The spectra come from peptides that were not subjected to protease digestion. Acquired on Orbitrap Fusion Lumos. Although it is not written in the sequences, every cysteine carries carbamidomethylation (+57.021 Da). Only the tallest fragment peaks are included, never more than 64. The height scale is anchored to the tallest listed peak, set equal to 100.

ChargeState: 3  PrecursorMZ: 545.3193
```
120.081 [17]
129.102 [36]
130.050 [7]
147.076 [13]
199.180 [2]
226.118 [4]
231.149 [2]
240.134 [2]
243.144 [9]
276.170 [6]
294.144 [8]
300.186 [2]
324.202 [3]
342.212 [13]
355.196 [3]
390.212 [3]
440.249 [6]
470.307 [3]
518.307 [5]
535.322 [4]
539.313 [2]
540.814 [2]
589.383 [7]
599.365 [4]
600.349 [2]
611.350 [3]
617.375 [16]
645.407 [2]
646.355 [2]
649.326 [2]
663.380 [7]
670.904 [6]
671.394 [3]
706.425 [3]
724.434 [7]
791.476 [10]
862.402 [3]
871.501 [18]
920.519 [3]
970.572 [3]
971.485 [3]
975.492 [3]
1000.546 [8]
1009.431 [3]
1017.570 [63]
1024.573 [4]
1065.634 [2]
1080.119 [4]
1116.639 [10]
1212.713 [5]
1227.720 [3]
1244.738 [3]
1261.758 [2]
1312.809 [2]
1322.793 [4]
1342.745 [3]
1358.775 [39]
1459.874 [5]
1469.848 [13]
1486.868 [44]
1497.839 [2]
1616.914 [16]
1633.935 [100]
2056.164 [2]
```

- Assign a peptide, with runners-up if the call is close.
  FKNKVPEKQKLFQ
How sure: 0.99

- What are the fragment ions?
  1633.935	p
1017.570	y8
1486.868	y12
1358.775	y11
120.081	imm. F
617.375	b5
147.076	y1
1469.848	b12-18
342.212	internal NKV
1116.639	y9
791.476	y6
243.144	internal KN
294.144	y2
1000.546	y8-17
724.434	internal PEKQKL
589.383	a5
663.380	y5
130.050	y1-17
276.170	b2
670.904	b11(2+)
518.307	b4
1322.793	b11-18
599.365	b5-18
535.322	y4
470.307	internal KNKV
1244.738	y10
611.350	internal PEKQK
920.519	y7
1227.720	b10
390.212	b3
355.196	internal PEK
539.313	p-18(3+)
600.349	b5-17
646.355	y5-17
300.186	b5-18(2+)

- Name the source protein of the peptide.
  Putative cytochrome c oxidase subunit 7A3, mitochondrial (COX7A2P2, O60397, Homo sapiens), residues 24 to 36; the same sequence is also encoded elsewhere (other genes: 1).